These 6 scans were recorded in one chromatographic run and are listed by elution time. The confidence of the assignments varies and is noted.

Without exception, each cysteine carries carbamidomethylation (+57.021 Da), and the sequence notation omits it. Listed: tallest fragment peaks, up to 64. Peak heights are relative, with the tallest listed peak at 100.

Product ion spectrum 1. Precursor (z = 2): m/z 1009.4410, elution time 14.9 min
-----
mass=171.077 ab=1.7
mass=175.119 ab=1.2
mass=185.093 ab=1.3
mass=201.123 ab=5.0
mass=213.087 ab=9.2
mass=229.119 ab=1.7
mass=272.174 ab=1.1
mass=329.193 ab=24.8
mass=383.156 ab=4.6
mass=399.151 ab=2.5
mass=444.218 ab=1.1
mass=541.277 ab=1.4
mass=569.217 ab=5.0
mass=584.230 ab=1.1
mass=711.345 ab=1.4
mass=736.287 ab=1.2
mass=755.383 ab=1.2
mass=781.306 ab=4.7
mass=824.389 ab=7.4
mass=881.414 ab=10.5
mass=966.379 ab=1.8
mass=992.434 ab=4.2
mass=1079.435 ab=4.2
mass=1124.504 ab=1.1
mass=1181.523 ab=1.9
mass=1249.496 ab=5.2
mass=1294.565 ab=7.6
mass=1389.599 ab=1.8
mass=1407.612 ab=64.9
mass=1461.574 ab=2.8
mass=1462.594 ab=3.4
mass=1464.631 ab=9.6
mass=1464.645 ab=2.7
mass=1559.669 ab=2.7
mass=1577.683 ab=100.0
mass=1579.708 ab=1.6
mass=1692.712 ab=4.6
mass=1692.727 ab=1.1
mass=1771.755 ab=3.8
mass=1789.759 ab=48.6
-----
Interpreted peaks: 175.119 y1, 272.174 y2, 329.193 y3, 444.218 y4, 541.277 y5, 711.345 y7, 824.389 y8, 881.414 y9, 1124.504 y11, 1181.523 y12, 1294.565 y13, 1407.612 y14, 1464.631 y15, 1577.683 y16, 1692.712 y17, 1789.759 y18, 229.119 b2, 992.434 y10-NH3, 1389.599 y14-H2O, 1559.669 y16-H2O, 1771.755 y18-H2O, 201.123 a2, 171.077 P(+15.99)G internal, 185.093 PD-CO internal, 213.087 PD internal, 383.156 PDP(+15.99)G internal, 399.151 DP(+15.99)GP(+15.99) internal, 569.217 P(+15.99)GP(+15.99)P(+15.99)GD internal, 584.230 P(+15.99)P(+15.99)GDQG internal
ID: DIPDP(+15.99)GP(+15.99)P(+15.99)GDQGP(+15.99)P(+15.99)GPDGPR
How sure: more likely than not

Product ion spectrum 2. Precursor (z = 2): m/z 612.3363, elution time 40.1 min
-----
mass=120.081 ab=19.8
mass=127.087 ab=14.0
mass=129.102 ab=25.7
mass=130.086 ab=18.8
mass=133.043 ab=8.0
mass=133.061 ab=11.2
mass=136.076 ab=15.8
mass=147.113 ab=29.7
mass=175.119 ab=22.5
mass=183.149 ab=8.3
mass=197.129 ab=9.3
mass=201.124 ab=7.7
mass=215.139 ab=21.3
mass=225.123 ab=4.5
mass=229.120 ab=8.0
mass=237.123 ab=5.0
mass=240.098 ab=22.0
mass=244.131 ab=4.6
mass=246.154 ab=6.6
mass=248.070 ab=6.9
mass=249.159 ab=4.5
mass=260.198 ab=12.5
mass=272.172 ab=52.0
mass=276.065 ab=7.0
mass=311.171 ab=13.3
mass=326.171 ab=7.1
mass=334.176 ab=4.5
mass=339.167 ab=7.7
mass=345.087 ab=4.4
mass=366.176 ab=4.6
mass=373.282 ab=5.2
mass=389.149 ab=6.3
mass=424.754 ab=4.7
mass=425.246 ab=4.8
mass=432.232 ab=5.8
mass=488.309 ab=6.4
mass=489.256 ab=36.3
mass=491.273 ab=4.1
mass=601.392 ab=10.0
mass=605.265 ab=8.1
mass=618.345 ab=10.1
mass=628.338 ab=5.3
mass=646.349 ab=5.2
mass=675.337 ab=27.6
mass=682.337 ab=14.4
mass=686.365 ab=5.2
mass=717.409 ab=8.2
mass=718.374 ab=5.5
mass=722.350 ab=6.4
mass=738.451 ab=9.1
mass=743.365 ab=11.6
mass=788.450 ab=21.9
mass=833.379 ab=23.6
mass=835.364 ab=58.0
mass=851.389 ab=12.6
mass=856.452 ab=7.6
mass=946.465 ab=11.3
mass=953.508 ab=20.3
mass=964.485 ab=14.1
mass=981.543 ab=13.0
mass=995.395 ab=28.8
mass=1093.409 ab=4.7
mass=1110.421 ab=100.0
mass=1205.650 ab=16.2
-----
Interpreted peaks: 147.113 y1, 260.198 y2, 373.282 y3, 488.309 y4, 601.392 y5, 738.451 y6, 981.543 y8, 491.273 y8 2+, 851.389 b7, 129.102 y1-H2O, 130.086 y1-NH3, 424.754 y7-H2O 2+, 425.246 y7-NH3 2+, 225.123 b2-H2O, 605.265 b5-H2O, 833.379 b7-H2O, 946.465 b8-H2O, 215.139 a2, 366.176 HLD internal
ID: Q(+0.98)LDQHLDLLK
How sure: almost certain
Matched intensity: 25%
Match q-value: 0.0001
From protein: Laminin subunit beta-2 (LAMB2, P55268)
Residues: 1313-1322
Species: Homo sapiens

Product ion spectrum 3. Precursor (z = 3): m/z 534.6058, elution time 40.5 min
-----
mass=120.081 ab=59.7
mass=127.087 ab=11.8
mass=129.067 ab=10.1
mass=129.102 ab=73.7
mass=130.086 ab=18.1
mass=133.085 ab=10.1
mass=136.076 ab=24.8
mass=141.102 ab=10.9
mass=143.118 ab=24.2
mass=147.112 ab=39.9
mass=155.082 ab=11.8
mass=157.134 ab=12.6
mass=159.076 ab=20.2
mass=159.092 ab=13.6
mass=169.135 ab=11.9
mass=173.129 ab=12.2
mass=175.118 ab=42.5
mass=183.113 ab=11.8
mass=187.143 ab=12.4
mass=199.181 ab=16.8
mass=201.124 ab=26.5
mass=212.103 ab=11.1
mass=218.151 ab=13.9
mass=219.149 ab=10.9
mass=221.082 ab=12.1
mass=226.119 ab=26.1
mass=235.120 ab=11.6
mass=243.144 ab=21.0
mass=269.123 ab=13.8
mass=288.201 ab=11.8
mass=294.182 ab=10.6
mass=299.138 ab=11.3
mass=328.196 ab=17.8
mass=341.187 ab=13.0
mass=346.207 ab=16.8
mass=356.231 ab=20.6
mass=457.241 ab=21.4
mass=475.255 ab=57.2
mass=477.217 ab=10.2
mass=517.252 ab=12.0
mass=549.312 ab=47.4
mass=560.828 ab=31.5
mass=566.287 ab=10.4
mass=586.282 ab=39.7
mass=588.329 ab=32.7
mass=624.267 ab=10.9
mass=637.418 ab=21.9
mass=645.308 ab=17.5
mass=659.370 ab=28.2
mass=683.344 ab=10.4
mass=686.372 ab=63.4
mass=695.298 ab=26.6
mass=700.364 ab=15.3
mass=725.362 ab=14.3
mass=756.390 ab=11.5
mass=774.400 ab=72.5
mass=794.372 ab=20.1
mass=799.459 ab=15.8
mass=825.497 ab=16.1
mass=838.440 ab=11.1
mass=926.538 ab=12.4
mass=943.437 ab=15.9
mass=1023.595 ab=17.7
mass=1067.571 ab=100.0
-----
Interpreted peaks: 147.112 y1, 218.151 y2, 346.207 y3, 475.255 y4, 588.329 y5, 659.370 y6, 774.400 y7, 566.287 y10 2+, 243.144 b2, 356.231 b3, 586.282 b5, 943.437 b8, 129.102 y1-H2O, 130.086 y1-NH3, 201.124 y2-NH3, 328.196 y3-H2O, 457.241 y4-H2O, 756.390 y7-H2O, 226.119 b2-NH3, 341.187 b6-H2O 2+
ID: NKLN(+0.98)DLEDALQ(+0.98)QAK
How sure: highly likely
Matched intensity: 39%
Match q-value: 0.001
From protein: Keratin, type II cytoskeletal 1 (KRT1, P04264)
Residues: 442-455
Species: Homo sapiens

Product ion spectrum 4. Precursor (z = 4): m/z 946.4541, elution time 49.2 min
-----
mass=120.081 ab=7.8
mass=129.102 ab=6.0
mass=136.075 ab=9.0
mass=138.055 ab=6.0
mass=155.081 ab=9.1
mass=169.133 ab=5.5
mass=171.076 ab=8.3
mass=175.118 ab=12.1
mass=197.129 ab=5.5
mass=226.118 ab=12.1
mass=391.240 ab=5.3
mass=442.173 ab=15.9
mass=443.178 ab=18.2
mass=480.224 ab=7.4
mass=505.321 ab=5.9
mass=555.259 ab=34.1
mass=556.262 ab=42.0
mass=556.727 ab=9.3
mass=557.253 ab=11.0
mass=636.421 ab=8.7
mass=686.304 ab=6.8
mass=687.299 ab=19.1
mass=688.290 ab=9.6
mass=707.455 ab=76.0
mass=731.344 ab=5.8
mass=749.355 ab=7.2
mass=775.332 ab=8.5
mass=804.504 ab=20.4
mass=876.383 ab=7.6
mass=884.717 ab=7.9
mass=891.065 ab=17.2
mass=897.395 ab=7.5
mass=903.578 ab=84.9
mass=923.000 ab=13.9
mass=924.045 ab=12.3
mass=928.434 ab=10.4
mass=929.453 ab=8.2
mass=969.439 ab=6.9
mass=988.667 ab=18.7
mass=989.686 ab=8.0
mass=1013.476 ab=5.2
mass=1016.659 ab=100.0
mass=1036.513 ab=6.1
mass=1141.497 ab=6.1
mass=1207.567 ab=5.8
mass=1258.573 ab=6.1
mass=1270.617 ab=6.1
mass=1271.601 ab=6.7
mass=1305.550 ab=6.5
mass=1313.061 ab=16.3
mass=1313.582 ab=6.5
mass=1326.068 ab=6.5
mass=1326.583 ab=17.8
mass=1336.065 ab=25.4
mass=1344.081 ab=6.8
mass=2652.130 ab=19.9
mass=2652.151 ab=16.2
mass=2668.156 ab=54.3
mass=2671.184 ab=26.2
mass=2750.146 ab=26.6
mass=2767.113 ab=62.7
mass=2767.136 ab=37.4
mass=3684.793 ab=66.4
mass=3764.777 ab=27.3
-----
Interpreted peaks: 175.118 y1, 480.224 y4, 1326.583 y11, 2767.136 y24, 636.421 b6, 707.455 b7, 804.504 b8, 903.578 b9, 1016.659 b10, 749.355 y7-H2O, 1141.497 y20-NH3 2+, 2750.146 y24-NH3, 988.667 a10, 226.118 PGA internal, 136.075 imm. Y
ID: RPGIIVAPVLPGAY(+79.97)QQSHSQGYGYMHQTSVSSMR
How sure: less likely
Could also be: RPGIIVAPVLPGAYQQSHSQGY(+79.97)GYMHQTSVSSMR, less likely; RPGIIVAPVLPGAYQQSHSQGYGYMHQTS(+79.97)VSSMR, less likely; RPGIIVAPVLPGAYQQSHSQGYGY(+79.97)MHQTSVSSMR, less likely
Localization is not certain.

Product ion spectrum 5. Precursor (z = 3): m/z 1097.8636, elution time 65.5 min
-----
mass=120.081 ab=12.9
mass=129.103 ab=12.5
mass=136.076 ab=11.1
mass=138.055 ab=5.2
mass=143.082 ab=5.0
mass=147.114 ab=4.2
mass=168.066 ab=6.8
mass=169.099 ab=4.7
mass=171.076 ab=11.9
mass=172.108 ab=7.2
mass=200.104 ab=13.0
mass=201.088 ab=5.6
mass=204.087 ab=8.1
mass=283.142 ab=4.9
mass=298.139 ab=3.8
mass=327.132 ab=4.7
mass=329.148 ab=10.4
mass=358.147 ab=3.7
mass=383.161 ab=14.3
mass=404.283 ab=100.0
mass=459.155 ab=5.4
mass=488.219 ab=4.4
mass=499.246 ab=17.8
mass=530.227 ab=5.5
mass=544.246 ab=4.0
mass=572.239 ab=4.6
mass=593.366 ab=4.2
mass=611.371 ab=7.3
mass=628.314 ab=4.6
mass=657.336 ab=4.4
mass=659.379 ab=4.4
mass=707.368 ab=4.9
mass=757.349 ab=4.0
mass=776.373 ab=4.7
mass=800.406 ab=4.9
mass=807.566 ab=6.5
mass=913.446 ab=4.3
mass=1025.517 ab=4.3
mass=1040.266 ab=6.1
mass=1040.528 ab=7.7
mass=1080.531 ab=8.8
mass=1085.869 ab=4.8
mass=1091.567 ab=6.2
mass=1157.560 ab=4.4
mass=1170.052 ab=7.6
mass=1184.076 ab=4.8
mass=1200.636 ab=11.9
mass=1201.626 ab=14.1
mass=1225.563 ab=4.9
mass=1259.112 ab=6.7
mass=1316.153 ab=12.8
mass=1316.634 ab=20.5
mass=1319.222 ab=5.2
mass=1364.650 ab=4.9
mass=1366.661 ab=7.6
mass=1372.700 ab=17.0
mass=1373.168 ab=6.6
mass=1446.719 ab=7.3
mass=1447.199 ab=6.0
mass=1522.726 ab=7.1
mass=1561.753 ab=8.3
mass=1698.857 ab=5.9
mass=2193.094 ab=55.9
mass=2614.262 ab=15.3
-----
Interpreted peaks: 147.114 y1, 659.379 y7, 1200.636 y12, 1561.753 y15, 1698.857 y16, 1201.626 y22 2+, 1259.112 y23 2+, 1316.634 y24 2+, 1373.168 y25 2+, 1446.719 y26 2+, 200.104 b2, 329.148 b3, 1522.726 b13, 129.103 y1-H2O, 657.336 y13-H2O 2+, 2614.262 y24-H2O, 1364.650 y25-NH3 2+, 383.161 b4-NH3, 530.227 b5-NH3, 757.349 b7-H2O, 172.108 a2, 358.147 EMP internal, 120.081 imm. F, 136.076 imm. Y
ID: QAEAFLN(+0.98)N(+0.98)QEYVLAHTEMPTTLEGAEAAIK
How sure: more likely than not
Could also be: QAEAFLN(+0.98)NQ(+0.98)EYVLAHTEMPTTLEGAEAAIK, less likely
Localization is not certain.
From protein: Spectrin beta chain, non-erythrocytic 1 (SPTBN1, Q01082)
Residues: 1180-1209
Species: Homo sapiens

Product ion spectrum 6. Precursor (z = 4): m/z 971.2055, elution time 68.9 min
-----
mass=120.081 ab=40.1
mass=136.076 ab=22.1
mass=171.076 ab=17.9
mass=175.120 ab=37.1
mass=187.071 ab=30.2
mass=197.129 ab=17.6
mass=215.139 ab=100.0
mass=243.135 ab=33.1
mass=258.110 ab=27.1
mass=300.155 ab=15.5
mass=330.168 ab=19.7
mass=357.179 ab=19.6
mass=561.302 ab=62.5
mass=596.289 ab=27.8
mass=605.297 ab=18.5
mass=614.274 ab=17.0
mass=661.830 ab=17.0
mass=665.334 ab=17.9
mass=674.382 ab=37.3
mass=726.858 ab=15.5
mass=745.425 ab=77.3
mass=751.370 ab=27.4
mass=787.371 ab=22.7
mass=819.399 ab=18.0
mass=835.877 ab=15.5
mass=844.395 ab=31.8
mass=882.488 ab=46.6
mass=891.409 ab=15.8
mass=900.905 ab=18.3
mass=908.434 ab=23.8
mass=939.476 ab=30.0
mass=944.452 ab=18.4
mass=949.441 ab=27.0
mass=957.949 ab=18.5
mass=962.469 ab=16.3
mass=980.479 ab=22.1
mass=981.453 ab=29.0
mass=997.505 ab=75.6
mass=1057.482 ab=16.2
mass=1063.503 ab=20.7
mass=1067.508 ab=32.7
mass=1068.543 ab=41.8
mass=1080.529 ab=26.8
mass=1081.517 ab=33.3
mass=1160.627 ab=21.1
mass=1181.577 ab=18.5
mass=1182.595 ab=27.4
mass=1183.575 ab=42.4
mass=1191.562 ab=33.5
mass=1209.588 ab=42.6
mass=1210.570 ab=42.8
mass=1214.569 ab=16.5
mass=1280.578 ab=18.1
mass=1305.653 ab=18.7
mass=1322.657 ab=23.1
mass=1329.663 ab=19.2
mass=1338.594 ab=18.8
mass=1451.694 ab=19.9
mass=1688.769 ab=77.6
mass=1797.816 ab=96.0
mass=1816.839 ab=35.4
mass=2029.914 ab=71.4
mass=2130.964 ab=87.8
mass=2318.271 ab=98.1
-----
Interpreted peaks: 175.120 y1, 561.302 y5, 674.382 y6, 745.425 y7, 882.488 y8, 997.505 y9, 1068.543 y10, 1182.595 y11, 1329.663 y12, 665.334 y12 2+, 787.371 y14 2+, 1688.769 y15, 1816.839 y16, 1280.578 y23 2+, 243.135 b2, 300.155 b3, 980.479 b9, 1081.517 b10, 1209.588 b11, 605.297 b11 2+, 1322.657 b12, 661.830 b12 2+, 1451.694 b13, 819.399 b15 2+, 835.877 y15-H2O 2+, 949.441 y17-H2O 2+, 1057.482 y19-H2O 2+, 962.469 b9-H2O, 1063.503 b10-H2O, 1191.562 b11-H2O, 596.289 b11-H2O 2+, 1305.653 b12-NH3, 1210.570 b22-H2O 2+, 215.139 a2, 187.071 GE internal, 258.110 GEA internal, 330.168 DLT internal, 120.081 imm. F
ID: EIGEATEHLTQLEADLTDVQDEN(+0.98)FNAN(+0.98)HALSGLER
How sure: more likely than not
Could also be: EIGEATEHLTQLEADLTDVQ(+0.98)DENFNAN(+0.98)HALSGLER, less likely
Localization is not certain.

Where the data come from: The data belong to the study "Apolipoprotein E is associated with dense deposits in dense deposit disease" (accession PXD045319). Sample organism: Homo sapiens. Conditions of this sample: material: laser-microdissected glomeruli (FFPE kidney biopsy). The proteins were cleaved with trypsin.